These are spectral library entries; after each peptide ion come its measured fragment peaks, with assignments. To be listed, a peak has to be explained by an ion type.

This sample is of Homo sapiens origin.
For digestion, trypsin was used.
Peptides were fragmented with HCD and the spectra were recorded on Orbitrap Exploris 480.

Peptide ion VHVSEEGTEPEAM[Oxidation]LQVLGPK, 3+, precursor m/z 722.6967
110.071/0.085 = imm(H)
147.113/0.089 = y1
199.108/0.134 = internal-EP-CO
227.103/0.325 = internal-EP
237.134/0.208 = b2
242.149/0.226 = internal-LQ
244.166/0.105 = y2
298.140/0.131 = internal-PEA
301.187/0.268 = y3
336.203/0.187 = b3
414.270/0.124 = y4
513.339/0.102 = y5
552.278/0.078 = b5
590.824/0.101 = y11-H2O^2
599.828/0.833 = y11^2
600.330/1.000 = y11^2 M+1
641.397/0.197 = y6
681.321/0.099 = b6
738.341/0.112 = b7
754.481/0.231 = y7
821.378/0.135 = b8-H2O
837.518/0.065 = y8-CH4SO
839.388/0.115 = b8
901.517/0.156 = y8
908.557/0.079 = y9-CH4SO
950.422/0.247 = b9-H2O
968.431/0.550 = b9
972.554/0.218 = y9
1083.580/0.062 = y10-H2O
1101.598/0.080 = y10
1102.603/0.081 = y10 M+1
1134.650/0.107 = y11-CH4SO
1198.650/0.310 = y11
Conf.: near certain